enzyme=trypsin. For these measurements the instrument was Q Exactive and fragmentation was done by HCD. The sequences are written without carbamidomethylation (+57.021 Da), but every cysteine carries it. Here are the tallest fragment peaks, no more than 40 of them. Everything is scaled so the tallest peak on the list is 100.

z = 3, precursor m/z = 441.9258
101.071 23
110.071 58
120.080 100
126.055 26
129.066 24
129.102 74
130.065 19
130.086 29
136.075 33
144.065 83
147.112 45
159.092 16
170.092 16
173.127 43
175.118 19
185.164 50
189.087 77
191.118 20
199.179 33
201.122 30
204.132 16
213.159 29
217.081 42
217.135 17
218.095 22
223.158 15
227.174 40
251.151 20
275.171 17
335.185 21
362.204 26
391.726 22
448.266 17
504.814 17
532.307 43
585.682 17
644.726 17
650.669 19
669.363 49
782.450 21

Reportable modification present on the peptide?
None to report.

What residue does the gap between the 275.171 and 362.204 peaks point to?
The observed gap, 87.033, agrees with the residue mass of serine (S), 87.032.

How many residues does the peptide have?
A total of 12 residues.

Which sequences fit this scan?
- DTVLLLHGLSQK, 99%

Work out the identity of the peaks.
{"a2": 189.087, "y1-H2O": 129.102, "immonium H": 110.071, "y6": 669.363, "y1": 147.112, "y5": 532.307, "b2": 217.081, "y1-NH3": 130.086, "y3": 362.204, "immonium Q": 101.071, "y7^2": 391.726, "y7": 782.450, "y6^2": 335.185, "y8^2": 448.266, "y9^2": 504.814, "y2": 275.171}

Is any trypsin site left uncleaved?
It has none.

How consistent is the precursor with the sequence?
The m/z calculates to 441.9259, so the error is -0.2 ppm.